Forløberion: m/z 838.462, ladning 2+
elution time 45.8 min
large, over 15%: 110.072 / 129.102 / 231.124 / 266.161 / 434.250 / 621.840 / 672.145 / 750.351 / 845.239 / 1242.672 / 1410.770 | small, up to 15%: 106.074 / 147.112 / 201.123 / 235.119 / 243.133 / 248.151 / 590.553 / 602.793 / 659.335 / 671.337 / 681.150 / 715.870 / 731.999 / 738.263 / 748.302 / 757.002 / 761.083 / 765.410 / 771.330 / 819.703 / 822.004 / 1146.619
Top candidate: KHPAPPPSNYDILVK (confidence 0.90)
Modified residues: none
Calculated mass: 1674.9093 Da
Matched intensity: 56%
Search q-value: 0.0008
Protein: Exosome complex exonuclease RRP44 (Dis3, Q9CSH3)
Location: 690-704
Taxon: Mus musculus
Neutral mass: 1674.909 Da
Order not fixed by the main ion series: K1-H2, P3-A4, P5-D11
Fragment matches:
Imm-H: 110.072
y1-H2O: 129.102
y1: 147.112
internal HP: 235.119
b2-H2O: 248.151
b2: 266.161
b4: 434.250
b11(2+): 602.793
y11(2+): 621.840
b12(2+): 659.335
b13(2+): 715.870
b14(2+): 765.410
y11: 1242.672
y13: 1410.770

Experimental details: The sample was prepared from Mus musculus. Conditions of this sample: strain: mHippoE-2; material: hippocampal cell line lysate; extract: RNA pulldown, streptavidin-agarose, biotin elution. The protein sample was treated with trypsin for digestion. The measurements were made on Q Exactive HF.